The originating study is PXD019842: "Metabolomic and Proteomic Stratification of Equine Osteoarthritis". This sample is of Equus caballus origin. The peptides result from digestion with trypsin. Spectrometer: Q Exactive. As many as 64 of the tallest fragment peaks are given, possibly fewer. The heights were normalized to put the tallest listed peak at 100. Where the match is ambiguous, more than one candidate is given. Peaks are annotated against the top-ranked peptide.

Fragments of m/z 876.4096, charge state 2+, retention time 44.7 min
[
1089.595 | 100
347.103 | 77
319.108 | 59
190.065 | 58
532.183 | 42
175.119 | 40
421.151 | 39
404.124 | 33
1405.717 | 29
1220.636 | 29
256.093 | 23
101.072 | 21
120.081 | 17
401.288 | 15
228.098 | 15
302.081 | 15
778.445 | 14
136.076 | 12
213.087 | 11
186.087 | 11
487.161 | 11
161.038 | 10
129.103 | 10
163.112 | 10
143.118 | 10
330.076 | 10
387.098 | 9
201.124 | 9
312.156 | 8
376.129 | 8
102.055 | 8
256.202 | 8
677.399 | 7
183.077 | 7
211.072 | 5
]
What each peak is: 175.119 is y1 +R; 401.288 is y3 +LL; 677.399 is y5 +FE; 778.445 is y6 +T; 1089.595 is y9 +PDV; 1220.636 is y10 +M; 1405.717 is y12 +GQ; 347.103 is b2 +C[+57.0215]E[+57.0215]; 404.124 is b3 +G; 532.183 is b4 +Q; 319.108 is a2; 376.129 is a3; 186.087 is GQ internal; 201.124 is VT internal; 213.087 is PD internal; 312.156 is PDV internal; 101.072 is immonium Q; 102.055 is immonium E; 120.081 is immonium F
Best match: C[+57.0215]E[+57.0215]GQMPDVTFELLR
Chance of being right: 55%
Other contenders: [+57.0215]-C[+57.0215]EGQMPDVTFELLR (prob. 35%)
Protein: Alpha-1-B glycoprotein (A1BG, F6VJR6) | Organism: Equus caballus | Observed mass: 1750.805 Da